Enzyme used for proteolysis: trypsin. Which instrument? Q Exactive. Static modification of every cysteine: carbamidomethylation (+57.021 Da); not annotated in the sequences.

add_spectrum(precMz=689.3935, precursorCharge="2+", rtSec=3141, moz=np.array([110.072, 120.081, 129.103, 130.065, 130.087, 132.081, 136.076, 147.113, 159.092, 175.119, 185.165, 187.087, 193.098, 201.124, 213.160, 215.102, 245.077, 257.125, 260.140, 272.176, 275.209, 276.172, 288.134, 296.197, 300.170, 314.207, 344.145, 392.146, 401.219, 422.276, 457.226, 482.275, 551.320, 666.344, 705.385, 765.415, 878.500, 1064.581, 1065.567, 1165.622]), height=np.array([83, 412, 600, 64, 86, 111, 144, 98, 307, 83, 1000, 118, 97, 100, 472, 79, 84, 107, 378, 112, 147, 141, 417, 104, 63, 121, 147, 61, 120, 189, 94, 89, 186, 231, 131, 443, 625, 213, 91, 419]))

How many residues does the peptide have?
A total of 11 residues.

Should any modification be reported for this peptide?
No, none to report.

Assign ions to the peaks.
120.081 = F immonium; 129.103 = y1-18; 130.087 = y1-17; 147.113 = y1; 159.092 = W immonium; 185.165 = a2; 201.124 = int VT; 213.160 = b2; 215.102 = int VD; 245.077 = int DE; 260.140 = int TW-28; 272.176 = int WL-28; 275.209 = y2; 276.172 = int FK; 288.134 = int TW; 296.197 = b3-18; 300.170 = int WL; 314.207 = b3; 344.145 = int VDE; 392.146 = int DEF; 401.219 = int TWL; 422.276 = y3; 457.226 = int LVDE; 482.275 = b4-18; 551.320 = y4; 666.344 = y5; 765.415 = y6; 878.500 = y7; 1064.581 = y8; 1165.622 = y9

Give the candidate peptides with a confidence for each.
IVTWLVDEFKK, confident

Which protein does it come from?
Chaperone protein DnaK (dnaK, S6A8V5, Treponema pedis), residues 230 to 240.

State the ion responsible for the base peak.
The ion observed at m/z 185.165 is a2. It represents the first 2 residues (IV), charge 1+, minus CO.

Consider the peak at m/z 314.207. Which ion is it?
m/z 314.207 is identified as b3, representing the first 3 residues (IVT), charge 1+.